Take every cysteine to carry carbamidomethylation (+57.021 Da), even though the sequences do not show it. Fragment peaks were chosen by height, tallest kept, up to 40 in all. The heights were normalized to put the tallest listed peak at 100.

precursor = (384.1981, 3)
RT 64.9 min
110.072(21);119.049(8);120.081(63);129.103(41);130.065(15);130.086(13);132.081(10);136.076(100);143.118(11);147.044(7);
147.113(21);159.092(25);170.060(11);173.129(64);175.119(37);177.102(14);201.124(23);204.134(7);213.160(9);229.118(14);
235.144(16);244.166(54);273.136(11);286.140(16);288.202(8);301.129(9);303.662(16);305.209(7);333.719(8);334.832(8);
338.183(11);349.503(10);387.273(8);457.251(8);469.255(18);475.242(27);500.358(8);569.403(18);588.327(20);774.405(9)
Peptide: YVNWIHYR
Assignment confidence: 0.99
Mods: none; Theoretical neutral mass: 1149.5720 Da; Intensity explained: 33%; Cleavages seen: 5 of 7; Neutral mass: 1149.572 Da
Fragment assignments:
110.072(21) = imm(H);119.049(8) = unknown;120.081(63) = unknown;129.103(41) = unknown;130.065(15) = unknown;130.086(13) = unknown;132.081(10) = unknown;136.076(100) = imm(Y);143.118(11) = unknown;147.044(7) = unknown;
147.113(21) = unknown;159.092(25) = imm(W);170.060(11) = unknown;173.129(64) = unknown;175.119(37) = y1;177.102(14) = unknown;201.124(23) = unknown;204.134(7) = unknown;213.160(9) = unknown;229.118(14) = unknown;
235.144(16) = a2;244.166(54) = unknown;273.136(11) = unknown;286.140(16) = unknown;288.202(8) = unknown;301.129(9) = unknown;303.662(16) = unknown;305.209(7) = unknown;333.719(8) = unknown;334.832(8) = unknown;
338.183(11) = y2;349.503(10) = unknown;387.273(8) = unknown;457.251(8) = unknown;469.255(18) = unknown;475.242(27) = y3;500.358(8) = unknown;569.403(18) = unknown;588.327(20) = y4;774.405(9) = y5

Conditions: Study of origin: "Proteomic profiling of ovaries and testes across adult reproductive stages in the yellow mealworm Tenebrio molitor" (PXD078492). Organism of origin: Tenebrio molitor. Digestion: trypsin. Instrument and fragmentation method: Q Exactive HF, HCD.